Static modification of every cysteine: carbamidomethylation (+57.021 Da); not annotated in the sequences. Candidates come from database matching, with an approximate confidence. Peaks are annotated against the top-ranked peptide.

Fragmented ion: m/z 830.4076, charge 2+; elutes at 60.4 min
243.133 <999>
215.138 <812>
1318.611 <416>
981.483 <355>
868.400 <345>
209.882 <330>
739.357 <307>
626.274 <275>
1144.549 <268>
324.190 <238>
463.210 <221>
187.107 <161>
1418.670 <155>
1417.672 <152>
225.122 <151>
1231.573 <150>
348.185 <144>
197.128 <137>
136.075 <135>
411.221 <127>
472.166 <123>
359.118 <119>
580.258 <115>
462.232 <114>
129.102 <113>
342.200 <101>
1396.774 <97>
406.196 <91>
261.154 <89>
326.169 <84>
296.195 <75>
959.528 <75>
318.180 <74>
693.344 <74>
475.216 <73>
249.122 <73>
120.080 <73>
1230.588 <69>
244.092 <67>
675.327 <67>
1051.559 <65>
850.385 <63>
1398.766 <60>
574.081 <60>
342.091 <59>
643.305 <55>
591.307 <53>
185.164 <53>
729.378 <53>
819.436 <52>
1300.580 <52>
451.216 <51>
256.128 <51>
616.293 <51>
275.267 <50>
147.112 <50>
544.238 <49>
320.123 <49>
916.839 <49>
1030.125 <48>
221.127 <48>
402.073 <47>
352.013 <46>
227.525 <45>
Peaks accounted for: 147.112 is y1, 261.154 is y2, 348.185 is y3, 463.210 is y4, 626.274 is y5, 739.357 is y6, 868.400 is y7, 981.483 is y8, 1144.549 is y9, 1231.573 is y10, 616.293 is y10++, 1318.611 is y11, 1417.672 is y12, 243.133 is b2, 342.200 is b3, 129.102 is y1-H2O, 850.385 is y7-H2O, 225.122 is b2-H2O, 324.190 is b3-H2O, 411.221 is b4-H2O, 215.138 is a2, 187.107 is internal-VS, 406.196 is internal-YIE, 451.216 is internal-SSYI, 136.075 is Y immonium, 1418.670 is y12 M+1
Suggested sequence: ELVSSYIELYDSNK
Estimated confidence: confident, 99%
Competing matches: none found
Mods: none; Calculated mass: 1658.8039 Da; Mass error: -2.0 ppm; Matched intensity: 68%; Measured neutral mass: 1658.801 Da; Order not shown by the fragments: E1-L2

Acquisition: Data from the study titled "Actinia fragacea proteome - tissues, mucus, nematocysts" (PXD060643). The specimen is from Actinia fragacea. Recorded for this sample: extract: SDT buffer protein extract, trypsin digest. Proteins were subjected to digestion with trypsin. Acquisition: HCD on Q Exactive HF.